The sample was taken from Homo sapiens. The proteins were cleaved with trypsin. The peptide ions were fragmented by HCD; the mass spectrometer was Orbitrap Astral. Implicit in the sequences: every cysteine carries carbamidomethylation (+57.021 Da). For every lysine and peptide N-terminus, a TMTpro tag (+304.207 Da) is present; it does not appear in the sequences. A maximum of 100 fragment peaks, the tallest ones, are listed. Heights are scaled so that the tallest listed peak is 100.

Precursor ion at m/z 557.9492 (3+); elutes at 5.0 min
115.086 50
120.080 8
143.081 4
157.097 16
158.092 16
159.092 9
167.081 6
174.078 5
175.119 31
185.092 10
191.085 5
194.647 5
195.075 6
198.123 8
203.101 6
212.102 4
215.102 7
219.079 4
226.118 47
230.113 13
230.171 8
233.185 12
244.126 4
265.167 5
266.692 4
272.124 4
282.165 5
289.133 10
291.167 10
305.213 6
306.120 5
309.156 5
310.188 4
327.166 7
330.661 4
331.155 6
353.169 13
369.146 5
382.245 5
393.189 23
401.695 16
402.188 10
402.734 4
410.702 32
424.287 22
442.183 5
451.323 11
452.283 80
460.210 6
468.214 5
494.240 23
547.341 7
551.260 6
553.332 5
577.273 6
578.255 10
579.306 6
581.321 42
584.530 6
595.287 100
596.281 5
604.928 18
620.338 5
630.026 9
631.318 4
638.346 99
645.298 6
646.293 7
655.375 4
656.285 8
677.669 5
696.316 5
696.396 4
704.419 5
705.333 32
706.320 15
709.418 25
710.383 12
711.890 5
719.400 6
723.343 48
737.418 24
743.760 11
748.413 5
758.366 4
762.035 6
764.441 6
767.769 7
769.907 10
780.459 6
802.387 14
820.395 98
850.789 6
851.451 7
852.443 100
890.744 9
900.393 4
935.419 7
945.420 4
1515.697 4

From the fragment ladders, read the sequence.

Precursor at m/z 557.9492 and 3+, hence neutral mass 1670.826 Da.

We read the y series from the C-terminus, starting from water plus a proton (19.018):
y1 175.119: +156.101 = R
y3 393.189: +218.070 = a gap consistent with A + M(+15.99), or M + S
y4 494.240: +101.051 = T
y5 595.287: +101.047 = T
y6 723.343: +128.056 = Q
y7 820.395: +97.052 = P
y8 935.419: +115.024 = D
From the last y ion to the intact peptide (MH+): 736.41 = an unresolved gap

Reading the b ions from the N-terminus, with a proton (1.007) as the start:
b1 452.283: +451.276 = F with the terminal +304.21
b2 581.321: +129.038 = E
b3 638.346: +57.025 = G
b4 737.418: +99.072 = V
b5 852.443: +115.025 = D

These singly charged ions give only part of the sequence: FEGVDPQTT(218.070 Da)R.

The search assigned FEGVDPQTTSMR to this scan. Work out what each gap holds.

218.070: SM, 218.073 by calculation
Whole peptide: calculated 1670.826 Da, measured 1670.826.

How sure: very high
Assigned peaks:
- 852.443: b5
- 595.287: y5
- 638.346: b3
- 820.395: y7
- 452.283: b1
- 723.343: y6
- 226.118: int(PQ)
- 581.321: b2
- 705.333: y6-H2O
- 410.702: y7 2+
- 175.119: y1
- 709.418: a4
- 737.418: b4
- 494.240: y4
- 393.189: y3
- 424.287: a1
- 401.695: y7-H2O 2+
- 158.092: y1-NH3
- 157.097: int(GV)
- 706.320: y6-NH3
- 802.387: y7-H2O
- 230.113: int(QT)
- 353.169: y6-H2O 2+
- 289.133: y2-NH3
- 578.255: y5-NH3
- 185.092: int(TT-H2O)
- 402.188: y7-NH3 2+
- 198.123: int(PQ-CO)
- 120.080: F immonium
- 935.419: y8
- 215.102: int(VD)
- 327.166: int(PQT)
- 577.273: y5-H2O
- 305.213: tag ion
- 719.400: b4-H2O
- 203.101: int(TT)
- 191.085: int(SM-CO)
- 620.338: b3-H2O
- 553.332: a2
- 309.156: int(PQT-H2O)
- 468.214: y8 2+
- 219.079: int(SM)
- 212.102: int(QT-H2O)
- 272.124: int(GVD)